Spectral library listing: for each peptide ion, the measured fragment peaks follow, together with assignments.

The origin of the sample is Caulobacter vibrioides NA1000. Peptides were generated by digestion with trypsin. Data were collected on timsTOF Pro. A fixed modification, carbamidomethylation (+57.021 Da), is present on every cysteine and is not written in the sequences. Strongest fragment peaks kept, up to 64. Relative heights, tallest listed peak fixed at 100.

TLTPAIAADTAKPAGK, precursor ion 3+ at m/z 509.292
251.08   6; 270.14   10 "internal-TPA"; 282.18   8;
316.19   6 "b3"; 359.24   6; 372.22   10 "y4";
401.15   7; 404.24   6; 404.56   6;
405.24   7; 420.73   6 "y9-H2O^2"; 429.74   6 "y9^2";
430.19   9; 430.24   8; 432.58   7;
437.91   12 "y14^3"; 441.64   6; 445.25   18;
449.21   8; 482.22   7; 500.31   25 "y5";
503.62   6 "precursor-NH3^3"; 516.29   20; 532.20   6;
551.25   7; 551.27   6; 561.30   7;
562.30   7; 563.30   11; 569.30   6 "b12-NH3^2";
569.42   6; 571.36   7 "y6"; 589.33   11;
590.33   29; 605.17   11; 622.30   20;
647.36   8 "y14-H2O^2"; 653.34   6; 656.36   14 "y14^2";
656.87   16 "y14^2 isotope"; 660.37   7; 661.37   41;
672.41   10 "y7"; 688.38   6; 703.42   14;
716.35   15; 733.37   8; 756.44   7;
773.44   13; 774.46   100; 776.43   6;
787.43   9 "y8"; 806.37   12; 807.44   10;
846.46   7; 859.47   7; 887.54   54;
902.48   10; 929.50   32 "y10"; 929.51   25;
1016.64   76; 1042.59   31 "y11"; 1113.63   35 "y12";
1210.68   53 "y13"
P(correct): 99%